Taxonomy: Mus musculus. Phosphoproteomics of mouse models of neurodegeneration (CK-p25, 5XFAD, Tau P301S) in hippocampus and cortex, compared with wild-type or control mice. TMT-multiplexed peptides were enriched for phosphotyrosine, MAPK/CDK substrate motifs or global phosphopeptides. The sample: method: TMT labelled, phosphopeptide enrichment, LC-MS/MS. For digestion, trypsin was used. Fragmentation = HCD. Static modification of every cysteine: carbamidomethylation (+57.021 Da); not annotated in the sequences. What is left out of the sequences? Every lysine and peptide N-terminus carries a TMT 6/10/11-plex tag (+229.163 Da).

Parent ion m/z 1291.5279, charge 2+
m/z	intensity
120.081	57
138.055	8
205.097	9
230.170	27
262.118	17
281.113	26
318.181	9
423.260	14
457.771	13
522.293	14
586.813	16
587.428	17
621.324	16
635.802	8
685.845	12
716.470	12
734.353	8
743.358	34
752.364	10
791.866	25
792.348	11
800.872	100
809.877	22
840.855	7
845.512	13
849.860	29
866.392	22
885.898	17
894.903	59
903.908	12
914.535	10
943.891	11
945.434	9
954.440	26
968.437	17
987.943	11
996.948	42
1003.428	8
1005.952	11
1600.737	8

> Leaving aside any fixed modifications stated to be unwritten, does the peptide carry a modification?
Yes, namely phosphorylation on S4 and phosphorylation on S7.

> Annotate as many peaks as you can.
281.113 [y2 +FD]; 587.428 [b1 +K]; 716.470 [b2 +E]; 845.512 [b3 +E]; 914.535 [b4-H3PO4]; 792.348 [b9-H3PO4²⁺]; 849.860 [b10-H3PO4²⁺]; 943.891 [b12-H3PO4²⁺]; 262.118 [int GFG]; 318.181 [int FGL]; 120.081 [imm F]; 230.170 [whole tag]

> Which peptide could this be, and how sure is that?
KEES[+79.9663]EES[+79.9663]EDDMGFGLFD
Certainty: 99%

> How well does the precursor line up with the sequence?
A theoretical m/z of 1291.5204 puts the error at +5.8 ppm.

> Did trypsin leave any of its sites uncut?
Total missed: 1 (after K1).

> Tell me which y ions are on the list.
y2.

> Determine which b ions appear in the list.
b1, b2 and b3.